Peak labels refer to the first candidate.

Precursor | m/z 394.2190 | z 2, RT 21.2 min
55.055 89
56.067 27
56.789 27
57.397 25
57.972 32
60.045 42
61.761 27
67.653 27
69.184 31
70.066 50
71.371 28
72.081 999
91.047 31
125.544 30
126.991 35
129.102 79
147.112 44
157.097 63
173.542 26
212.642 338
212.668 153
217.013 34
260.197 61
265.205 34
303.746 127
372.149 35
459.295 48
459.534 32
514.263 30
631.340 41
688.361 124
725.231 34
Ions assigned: 147.112 y1 | 260.197 y2 | 459.295 y4 | 631.340 y6 | 688.361 y7 | 157.097 b2 | 129.102 a2 | 372.149 internal GDAQ | 72.081 imm. V
Suggested sequence: VGGDAQIK
Assignment confidence: 0.99
Calculated monoisotopic mass: 786.4236 Da | Matched intensity: 53% | Bonds covered: 5 of 7 | Source protein: ATP synthase subunit alpha (atpA, A0A3F3HG85) | Position in protein: 366-373 | Protein's organism: Fructobacillus tropaeoli | Measured neutral mass: 786.423 Da | Residues the ladder does not order: G3-D4, A5-Q6

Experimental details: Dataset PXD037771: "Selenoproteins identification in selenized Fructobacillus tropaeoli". The material is from Fructobacillus tropaeoli. Experimental condition: strain: CRL 2034; material: cell-free extract; medium: MRSf; time: 24 h growth; extract: size-exclusion chromatography selenium peak fraction, trypsin digest. Proteins were proteolysed with trypsin. MS instrument: Q Exactive HF | fragmentation: HCD.